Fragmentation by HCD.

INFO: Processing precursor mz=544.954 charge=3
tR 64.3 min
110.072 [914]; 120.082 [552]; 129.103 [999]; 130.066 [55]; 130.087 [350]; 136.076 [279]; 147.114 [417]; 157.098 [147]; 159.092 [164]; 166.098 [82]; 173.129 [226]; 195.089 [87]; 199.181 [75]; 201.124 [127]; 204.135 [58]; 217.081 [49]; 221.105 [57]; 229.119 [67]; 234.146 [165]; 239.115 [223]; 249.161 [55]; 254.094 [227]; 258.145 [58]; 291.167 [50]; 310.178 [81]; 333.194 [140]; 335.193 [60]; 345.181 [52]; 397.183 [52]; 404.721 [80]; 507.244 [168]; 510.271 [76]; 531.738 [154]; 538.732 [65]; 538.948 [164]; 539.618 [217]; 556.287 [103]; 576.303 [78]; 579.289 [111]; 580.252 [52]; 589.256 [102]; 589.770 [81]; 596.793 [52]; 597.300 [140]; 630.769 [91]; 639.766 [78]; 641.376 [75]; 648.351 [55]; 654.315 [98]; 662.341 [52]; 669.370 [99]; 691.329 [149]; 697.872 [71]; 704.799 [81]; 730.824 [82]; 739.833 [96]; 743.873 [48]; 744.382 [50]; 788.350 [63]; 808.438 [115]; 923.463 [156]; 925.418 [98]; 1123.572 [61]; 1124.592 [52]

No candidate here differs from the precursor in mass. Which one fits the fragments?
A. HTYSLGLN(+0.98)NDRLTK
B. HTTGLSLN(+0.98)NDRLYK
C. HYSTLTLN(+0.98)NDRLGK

Option B.

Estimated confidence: 0.99
Annotation: [(110.072, "imm(H)"), (129.103, "y1-H2O"), (130.087, "y1-NH3"), (136.076, "imm(Y)"), (147.114, "y1"), (221.105, "b2-H2O"), (239.115, "b2"), (258.145, "int(GLS)"), (310.178, "y2"), (397.183, "b4"), (404.721, "y6²⁺"), (510.271, "b5"), (538.948, "precursor-H2O³⁺"), (579.289, "b6-H2O"), (596.793, "b11-H2O²⁺"), (597.300, "b6"), (662.341, "b12²⁺"), (697.872, "y12²⁺"), (743.873, "b13²⁺"), (808.438, "y6"), (923.463, "y7"), (1123.572, "y9")]